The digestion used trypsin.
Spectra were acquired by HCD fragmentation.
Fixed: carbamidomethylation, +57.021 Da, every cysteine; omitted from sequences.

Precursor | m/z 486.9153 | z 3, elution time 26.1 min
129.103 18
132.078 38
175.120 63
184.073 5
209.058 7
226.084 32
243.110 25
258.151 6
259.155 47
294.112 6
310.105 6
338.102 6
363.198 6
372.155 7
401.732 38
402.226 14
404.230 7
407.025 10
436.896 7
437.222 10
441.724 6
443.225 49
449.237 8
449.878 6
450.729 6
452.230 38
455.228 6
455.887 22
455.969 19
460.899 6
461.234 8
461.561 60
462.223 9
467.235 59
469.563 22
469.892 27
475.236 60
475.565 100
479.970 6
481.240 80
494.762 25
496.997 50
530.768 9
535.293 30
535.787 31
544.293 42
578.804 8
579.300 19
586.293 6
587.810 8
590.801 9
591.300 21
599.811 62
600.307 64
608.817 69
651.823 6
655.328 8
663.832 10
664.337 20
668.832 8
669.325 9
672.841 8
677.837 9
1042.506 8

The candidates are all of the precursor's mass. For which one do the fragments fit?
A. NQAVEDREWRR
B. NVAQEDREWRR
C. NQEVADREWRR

Result: C, NQEVADREWRR.

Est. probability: 0.99
Annotation:
m/z 175.120: y1
m/z 259.155: y3 2+
m/z 401.732: y5 2+
m/z 494.762: y7 2+
m/z 544.293: y8 2+
m/z 363.198: y8 3+
m/z 608.817: y9 2+
m/z 672.841: y10 2+
m/z 243.110: b2
m/z 372.155: b3
m/z 450.729: y6-NH3 2+
m/z 535.293: y8-H2O 2+
m/z 535.787: y8-NH3 2+
m/z 599.811: y9-H2O 2+
m/z 600.307: y9-NH3 2+
m/z 663.832: y10-H2O 2+
m/z 664.337: y10-NH3 2+
m/z 226.084: b2-NH3
m/z 481.240: precursor-NH3 3+